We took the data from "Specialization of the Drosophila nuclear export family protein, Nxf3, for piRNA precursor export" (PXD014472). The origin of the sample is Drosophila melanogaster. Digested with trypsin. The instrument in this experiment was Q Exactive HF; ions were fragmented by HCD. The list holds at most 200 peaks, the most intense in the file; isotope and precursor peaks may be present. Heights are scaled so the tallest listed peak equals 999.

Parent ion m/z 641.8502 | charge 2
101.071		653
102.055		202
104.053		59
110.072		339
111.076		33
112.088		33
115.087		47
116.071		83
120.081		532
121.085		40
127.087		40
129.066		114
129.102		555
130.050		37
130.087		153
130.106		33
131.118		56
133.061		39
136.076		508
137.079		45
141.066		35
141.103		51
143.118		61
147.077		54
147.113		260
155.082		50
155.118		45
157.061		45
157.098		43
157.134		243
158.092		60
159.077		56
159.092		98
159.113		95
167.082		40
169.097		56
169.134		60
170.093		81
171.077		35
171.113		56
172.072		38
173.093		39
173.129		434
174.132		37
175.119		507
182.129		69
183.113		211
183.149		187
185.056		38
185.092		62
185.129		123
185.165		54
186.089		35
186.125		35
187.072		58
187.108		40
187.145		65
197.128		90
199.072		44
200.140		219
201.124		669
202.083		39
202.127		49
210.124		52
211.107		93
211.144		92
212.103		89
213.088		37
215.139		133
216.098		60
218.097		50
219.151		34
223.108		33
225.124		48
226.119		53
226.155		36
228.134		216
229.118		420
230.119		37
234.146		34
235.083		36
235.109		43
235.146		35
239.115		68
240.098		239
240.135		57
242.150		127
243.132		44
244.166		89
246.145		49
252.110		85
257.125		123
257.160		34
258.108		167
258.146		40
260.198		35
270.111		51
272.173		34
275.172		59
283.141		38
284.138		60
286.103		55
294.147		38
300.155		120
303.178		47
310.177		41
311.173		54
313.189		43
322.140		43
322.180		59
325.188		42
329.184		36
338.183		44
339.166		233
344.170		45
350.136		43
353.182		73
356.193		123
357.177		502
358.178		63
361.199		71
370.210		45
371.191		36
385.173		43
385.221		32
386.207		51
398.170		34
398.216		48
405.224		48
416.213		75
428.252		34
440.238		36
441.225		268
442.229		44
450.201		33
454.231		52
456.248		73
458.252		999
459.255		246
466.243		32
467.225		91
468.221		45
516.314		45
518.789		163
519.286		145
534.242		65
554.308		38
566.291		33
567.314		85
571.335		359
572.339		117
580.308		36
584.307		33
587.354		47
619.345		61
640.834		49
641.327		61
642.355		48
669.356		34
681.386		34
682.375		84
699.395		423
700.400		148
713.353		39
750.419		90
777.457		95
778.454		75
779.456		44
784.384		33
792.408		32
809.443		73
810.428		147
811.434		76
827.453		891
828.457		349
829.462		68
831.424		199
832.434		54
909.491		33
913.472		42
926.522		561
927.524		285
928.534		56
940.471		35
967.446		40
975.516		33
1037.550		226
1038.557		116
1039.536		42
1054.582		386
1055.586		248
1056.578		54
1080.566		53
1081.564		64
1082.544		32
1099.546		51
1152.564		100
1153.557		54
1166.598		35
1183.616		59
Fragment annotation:
  175.119 y1
  361.199 y2
  458.252 y3
  571.335 y4
  699.395 y5
  827.453 y6
  926.522 y7
  1054.582 y8
  1183.616 y9
  229.118 b2
  357.177 b3
  456.248 b4
  584.307 b5
  158.092 y1-NH3
  344.170 y2-NH3
  440.238 y3-H2O
  441.225 y3-NH3
  554.308 y4-NH3
  810.428 y6-NH3
  909.491 y7-NH3
  1037.550 y8-NH3
  1166.598 y9-NH3
  211.107 b2-H2O
  339.166 b3-H2O
  566.291 b5-H2O
  201.124 a2
  329.184 a3
  428.252 a4
  183.149 int(LP-CO)
  200.140 int(QV-CO)
  211.144 int(LP)
  228.134 int(QV)
  240.098 int(EQ-H2O)
  242.150 int(QL)
  257.125 int(QQ)
  258.108 int(EQ)
  284.138 int(PW)
  356.193 int(QVQ)
  370.210 int(QQL)
  101.071 imm. Q
  102.055 imm. E
  112.088 imm. R-NH3
  159.092 imm. W
  202.127 a2 isotope
  358.178 b3 isotope
  442.229 y3-NH3 isotope
  459.255 y3 isotope
  572.339 y4 isotope
  700.400 y5 isotope
  811.434 y6-NH3 isotope
  828.457 y6 isotope
  829.462 y6 2nd isotope
  927.524 y7 isotope
  928.534 y7 2nd isotope
  1038.557 y8-NH3 isotope
  1055.586 y8 isotope
Proposed sequence: VEQVQQLPWR
Confidence in the match: high
Chemical formula: C58H91N17O16 | Calculated monoisotopic mass: 1281.6830 Da | Bond coverage: 9 of 9 | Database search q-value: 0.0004 | From protein: Female sterile (1) M3 (fs(1)M3, Q9W451) | Residues: 1147-1156 | Taxon: Drosophila melanogaster | Stretches of unproven order: none